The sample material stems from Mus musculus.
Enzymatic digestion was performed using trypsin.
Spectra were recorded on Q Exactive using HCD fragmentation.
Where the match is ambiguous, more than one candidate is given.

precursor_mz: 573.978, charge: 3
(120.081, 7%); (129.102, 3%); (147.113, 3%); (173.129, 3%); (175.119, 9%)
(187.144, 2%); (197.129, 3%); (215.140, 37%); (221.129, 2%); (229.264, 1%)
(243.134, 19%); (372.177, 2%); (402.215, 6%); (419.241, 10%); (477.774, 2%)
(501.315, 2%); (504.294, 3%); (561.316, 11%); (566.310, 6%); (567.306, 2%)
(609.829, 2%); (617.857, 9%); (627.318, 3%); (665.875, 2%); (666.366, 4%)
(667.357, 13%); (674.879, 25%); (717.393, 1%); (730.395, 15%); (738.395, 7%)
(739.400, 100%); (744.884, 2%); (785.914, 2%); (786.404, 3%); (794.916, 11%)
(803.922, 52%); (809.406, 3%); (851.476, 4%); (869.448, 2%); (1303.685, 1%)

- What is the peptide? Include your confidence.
  LEENLNRLATFPFR - 99%

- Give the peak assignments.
  imm. F 120.081, y1+ 175.119, a2+ 215.140, b2+ 243.134, b3+ 372.177, y3-NH3+ 402.215, y3+ 419.241, y8++ 504.294, y9++ 561.316, y4+ 566.310, y10++ 617.857, y11-H2O++ 665.875, y11-NH3++ 666.366, y5+ 667.357, y11++ 674.879, y12-H2O++ 730.395, y6+ 738.395, y12++ 739.400, y13-H2O++ 794.916, y13++ 803.922, y7+ 851.476, b7+ 869.448

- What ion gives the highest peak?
  m/z 739.400 is assigned as y12++, that is, the last 12 residues (ENLNRLATFPFR), charge 2+.

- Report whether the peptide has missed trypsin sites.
  The number of missed sites is 1: after R7.

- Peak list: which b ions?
  b2, b3 and b7.

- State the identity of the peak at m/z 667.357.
  Ion: y5+. m/z: 667.357. Corresponds to the last 5 residues (TFPFR), charge 1+.